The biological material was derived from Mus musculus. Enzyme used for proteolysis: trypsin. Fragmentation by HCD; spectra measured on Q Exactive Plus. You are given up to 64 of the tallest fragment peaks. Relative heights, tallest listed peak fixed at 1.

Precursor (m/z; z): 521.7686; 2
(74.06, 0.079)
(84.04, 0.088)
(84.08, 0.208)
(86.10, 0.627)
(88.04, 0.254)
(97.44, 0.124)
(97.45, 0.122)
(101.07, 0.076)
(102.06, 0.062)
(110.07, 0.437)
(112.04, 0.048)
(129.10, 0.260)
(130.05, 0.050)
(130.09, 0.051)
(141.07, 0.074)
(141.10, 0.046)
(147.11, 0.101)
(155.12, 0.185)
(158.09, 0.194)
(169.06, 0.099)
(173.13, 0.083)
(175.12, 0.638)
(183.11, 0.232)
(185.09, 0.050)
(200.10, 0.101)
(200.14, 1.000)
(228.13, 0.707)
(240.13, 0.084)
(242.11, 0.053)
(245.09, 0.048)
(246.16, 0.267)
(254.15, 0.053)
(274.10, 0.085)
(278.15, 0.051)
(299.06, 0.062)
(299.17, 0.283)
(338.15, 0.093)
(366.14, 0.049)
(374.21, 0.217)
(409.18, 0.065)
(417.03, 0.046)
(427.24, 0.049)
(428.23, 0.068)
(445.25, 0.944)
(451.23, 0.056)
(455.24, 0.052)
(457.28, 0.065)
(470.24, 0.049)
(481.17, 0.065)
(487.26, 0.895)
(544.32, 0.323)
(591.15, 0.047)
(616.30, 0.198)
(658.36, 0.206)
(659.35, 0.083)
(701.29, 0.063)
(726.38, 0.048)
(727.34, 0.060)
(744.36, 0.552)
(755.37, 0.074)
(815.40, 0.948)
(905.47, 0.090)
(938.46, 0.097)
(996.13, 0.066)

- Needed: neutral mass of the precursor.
  With 1.00728 as the proton mass, (m/z − 1.00728) × 2 = 1041.523 Da.

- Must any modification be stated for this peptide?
  No modification to report.

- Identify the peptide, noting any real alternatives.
  NLAQEPSQR (almost certain, 99%)

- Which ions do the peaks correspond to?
  175.12  y1 +R
487.26  y4 +PSQ
616.30  y5 +E
744.36  y6 +Q
815.40  y7 +A
228.13  b2 +NL
299.17  b3 +A
158.09  y1-NH3
470.24  y4-NH3
200.14  a2
185.09  int PS
200.10  int AQ
84.04  E-H2O immonium
86.10  L/I immonium
101.07  Q immonium
102.06  E immonium

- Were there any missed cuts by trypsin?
  No.